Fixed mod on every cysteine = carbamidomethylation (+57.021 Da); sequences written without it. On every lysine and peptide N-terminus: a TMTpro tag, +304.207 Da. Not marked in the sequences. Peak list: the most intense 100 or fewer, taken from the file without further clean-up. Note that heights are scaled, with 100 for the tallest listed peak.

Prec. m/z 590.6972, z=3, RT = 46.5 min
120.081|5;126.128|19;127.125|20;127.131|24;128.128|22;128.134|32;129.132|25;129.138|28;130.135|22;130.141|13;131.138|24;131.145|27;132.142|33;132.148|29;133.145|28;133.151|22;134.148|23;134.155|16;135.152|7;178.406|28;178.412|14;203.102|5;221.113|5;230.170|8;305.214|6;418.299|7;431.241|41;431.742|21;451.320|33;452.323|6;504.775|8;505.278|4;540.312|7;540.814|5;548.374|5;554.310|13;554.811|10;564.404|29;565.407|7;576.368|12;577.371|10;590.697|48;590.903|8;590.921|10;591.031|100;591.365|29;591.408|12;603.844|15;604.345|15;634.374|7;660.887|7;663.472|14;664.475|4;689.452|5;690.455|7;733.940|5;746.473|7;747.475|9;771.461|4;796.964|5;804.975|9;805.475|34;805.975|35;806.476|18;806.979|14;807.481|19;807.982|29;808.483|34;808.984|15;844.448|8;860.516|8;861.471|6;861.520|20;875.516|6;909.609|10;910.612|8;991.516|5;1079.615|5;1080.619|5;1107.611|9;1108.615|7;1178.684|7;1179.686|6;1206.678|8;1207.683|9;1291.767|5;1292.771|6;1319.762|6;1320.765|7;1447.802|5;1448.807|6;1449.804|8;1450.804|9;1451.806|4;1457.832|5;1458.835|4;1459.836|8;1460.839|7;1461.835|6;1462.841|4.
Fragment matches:
- 120.081: imm F
- 126.128: tag reporter
- 127.125: tag reporter
- 127.131: tag reporter
- 128.128: tag reporter
- 128.134: tag reporter
- 129.132: tag reporter
- 129.138: tag reporter
- 130.135: tag reporter
- 130.141: tag reporter
- 131.138: tag reporter
- 131.145: tag reporter
- 132.142: tag reporter
- 132.148: tag reporter
- 133.145: tag reporter
- 133.151: tag reporter
- 134.148: tag reporter
- 134.155: tag reporter
- 135.152: tag reporter
- 305.214: intact tag
- 418.299: b1
- 431.241: b5(2+)
- 431.742: b5(2+)+i
- 451.320: y1
- 452.323: y1+i
- 504.775: b6(2+)
- 505.278: b6(2+)+i
- 554.310: b7(2+)
- 554.811: b7(2+)+i
- 564.404: y2
- 565.407: y2+i
- 590.697: p(3+)
- 591.031: p(3+)+i
- 591.365: p(3+)+2i
- 603.844: b8(2+)
- 604.345: b8(2+)+i
- 663.472: y3
- 664.475: y3+i
- 844.448: b5-NH3
- 861.471: b5
- 909.609: y5
- 910.612: y5+i
- 991.516: b6-NH3
- 1079.615: a7
- 1080.619: a7+i
- 1107.611: b7
- 1108.615: b7+i
- 1178.684: y8-H2O
- 1179.686: y8-H2O+i
- 1206.678: b8
- 1207.683: b8+i
- 1291.767: a9
- 1292.771: a9+i
- 1319.762: b9
- 1320.765: b9+i
Top hit: IRDGDFVVLK
How sure: 99%
Not ruled out: none in contention
Elemental formula: C69[13C]14H138N16[15N]4O21
Mass error: +0.1 ppm
Explained intensity: 66%
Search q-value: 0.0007
From protein: tRNA (adenine(58)-N(1))-methyltransferase non-catalytic subunit TRM6 (TRMT6, Q9UJA5)

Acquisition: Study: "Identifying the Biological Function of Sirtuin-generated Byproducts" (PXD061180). Biological source: Homo sapiens. Conditions of this sample: strain: HCT116; material: cell lysate; extract: soluble fraction after 48-58 °C heat gradient; multiplexed treatments: water control, O-acetyl-ADP-ribose, ADP-ribose, nicotinamide, NAD, AMP (1 mM each). The proteins were cleaved with trypsin. Fragment spectra were generated by HCD and measured on Orbitrap Fusion Lumos.